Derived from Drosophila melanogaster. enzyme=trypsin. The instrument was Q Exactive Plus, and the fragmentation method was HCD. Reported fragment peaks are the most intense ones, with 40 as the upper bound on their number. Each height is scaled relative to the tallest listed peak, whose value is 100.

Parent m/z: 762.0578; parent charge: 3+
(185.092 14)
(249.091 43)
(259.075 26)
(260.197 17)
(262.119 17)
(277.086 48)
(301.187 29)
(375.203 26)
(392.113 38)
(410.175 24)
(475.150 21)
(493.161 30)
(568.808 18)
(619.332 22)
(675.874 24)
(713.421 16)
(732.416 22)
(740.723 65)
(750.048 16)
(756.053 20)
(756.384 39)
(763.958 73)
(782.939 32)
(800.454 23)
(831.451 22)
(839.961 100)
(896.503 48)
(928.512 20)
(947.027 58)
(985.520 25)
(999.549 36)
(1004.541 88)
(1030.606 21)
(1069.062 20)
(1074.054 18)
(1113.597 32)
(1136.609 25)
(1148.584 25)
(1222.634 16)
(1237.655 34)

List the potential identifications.
M[+15.9949]EDTINTLITHAQSPNELIK
Confidence: almost certain, 99%

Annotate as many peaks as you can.
839.961 → y15 2+
1004.541 → y18 2+
740.723 → prec-CH4SO 3+
947.027 → y17 2+
277.086 → b2
896.503 → y16 2+
249.091 → a2
756.384 → prec-NH3 3+
392.113 → b3
999.549 → y9
1237.655 → y11
782.939 → y14 2+
493.161 → b4
259.075 → b2-H2O
1136.609 → y10
675.874 → y12 2+
800.454 → y7
732.416 → y13 2+
831.451 → y15-NH3 2+
619.332 → y11 2+
475.150 → b4-H2O
1069.062 → y19 2+
756.053 → prec-H2O 3+
928.512 → y8
568.808 → y10 2+
260.197 → y2
713.421 → y6
185.092 → int(SP)

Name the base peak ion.
m/z 839.961 is assigned as y15 2+, that is, the last 15 residues (NTLITHAQSPNELIK), charge 2+.

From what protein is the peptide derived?
Protein VAC14 homolog (CG5608, Q8T989), residues 255 to 274 (shared; other genes: 1).

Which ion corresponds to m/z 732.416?
That's y13 2+ at m/z 732.416, in other words the last 13 residues (LITHAQSPNELIK), charge 2+.